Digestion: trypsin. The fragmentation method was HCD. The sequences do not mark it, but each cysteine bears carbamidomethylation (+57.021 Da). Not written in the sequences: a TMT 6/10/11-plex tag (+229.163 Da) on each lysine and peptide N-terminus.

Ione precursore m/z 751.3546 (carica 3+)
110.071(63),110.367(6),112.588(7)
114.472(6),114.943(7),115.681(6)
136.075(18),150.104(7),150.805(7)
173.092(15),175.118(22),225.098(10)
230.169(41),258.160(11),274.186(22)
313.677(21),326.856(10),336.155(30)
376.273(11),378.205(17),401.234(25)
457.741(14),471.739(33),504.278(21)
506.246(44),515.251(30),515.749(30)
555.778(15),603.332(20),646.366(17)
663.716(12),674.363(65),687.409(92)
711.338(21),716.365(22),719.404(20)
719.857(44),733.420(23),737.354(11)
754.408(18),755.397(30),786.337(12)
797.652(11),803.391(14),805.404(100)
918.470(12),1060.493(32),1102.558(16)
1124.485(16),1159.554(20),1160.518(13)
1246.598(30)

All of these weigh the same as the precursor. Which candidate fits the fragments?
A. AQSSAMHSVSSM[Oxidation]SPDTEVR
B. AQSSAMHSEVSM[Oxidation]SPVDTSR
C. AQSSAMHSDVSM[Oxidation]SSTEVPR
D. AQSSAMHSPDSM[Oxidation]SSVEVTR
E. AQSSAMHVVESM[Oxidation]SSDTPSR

It's A: AQSSAMHSVSSM[Oxidation]SPDTEVR. A count of matched b and y ions gives 11 for A, 6 for B, 6 for C, 8 for D and 5 for E.

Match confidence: 0.99
Peak assignments: H immonium at 110.07, y1 at 175.12, internal HS at 225.10, intact tag at 230.17, y2 at 274.19, b7^2 at 471.74, y4 at 504.28, b8-18^2 at 506.25, b8^2 at 515.25, b8^2 isotope at 515.75, b9-18^2 at 555.78, b4 at 603.33, a5 at 646.37, b5 at 674.36, y6 at 716.37, y7 at 803.39, b6 at 805.40, y10-64 at 1060.49, y10 at 1124.49, y11-64 at 1159.55